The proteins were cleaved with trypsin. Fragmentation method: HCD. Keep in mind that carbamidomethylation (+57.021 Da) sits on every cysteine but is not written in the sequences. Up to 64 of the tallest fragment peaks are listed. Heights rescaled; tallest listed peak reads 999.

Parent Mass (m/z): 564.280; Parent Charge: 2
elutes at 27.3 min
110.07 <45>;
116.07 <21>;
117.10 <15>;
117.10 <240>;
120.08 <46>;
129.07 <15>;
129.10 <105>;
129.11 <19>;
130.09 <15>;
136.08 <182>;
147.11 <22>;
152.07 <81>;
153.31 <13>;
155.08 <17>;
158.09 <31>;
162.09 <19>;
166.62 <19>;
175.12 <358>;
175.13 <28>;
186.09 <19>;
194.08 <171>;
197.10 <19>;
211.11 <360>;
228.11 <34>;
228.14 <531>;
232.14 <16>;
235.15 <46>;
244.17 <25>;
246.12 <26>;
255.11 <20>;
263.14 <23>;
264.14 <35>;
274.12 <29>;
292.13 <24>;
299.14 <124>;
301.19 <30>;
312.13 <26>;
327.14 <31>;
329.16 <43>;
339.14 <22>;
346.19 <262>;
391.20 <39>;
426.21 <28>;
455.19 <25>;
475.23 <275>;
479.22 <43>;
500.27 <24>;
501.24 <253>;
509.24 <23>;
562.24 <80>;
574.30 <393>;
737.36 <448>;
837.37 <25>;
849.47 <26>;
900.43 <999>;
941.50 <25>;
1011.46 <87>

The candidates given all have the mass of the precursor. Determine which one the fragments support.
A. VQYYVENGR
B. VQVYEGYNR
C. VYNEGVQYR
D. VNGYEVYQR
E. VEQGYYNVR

Candidate A: VQYYVENGR. Count of matched b and y ions: 9 for A, 3 for B, 2 for C, 1 for D and 1 for E.

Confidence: firm, 99%
Peak identities:
136.08,immonium Y
158.09,y(1)-NH3+
175.12,y(1)+
211.11,b(2)-NH3+
228.14,b(2)+
232.14,y(2)+
235.15,int. YV-CO
263.14,int. YV
264.14,int. QY-CO
292.13,int. QY
299.14,int. YY-CO
327.14,int. YY
329.16,y(3)-NH3+
346.19,y(3)+
391.20,b(3)+
426.21,int. YYV
455.19,int. QYY
475.23,y(4)+
574.30,y(5)+
737.36,y(6)+
900.43,y(7)+
1011.46,y(8)-NH3+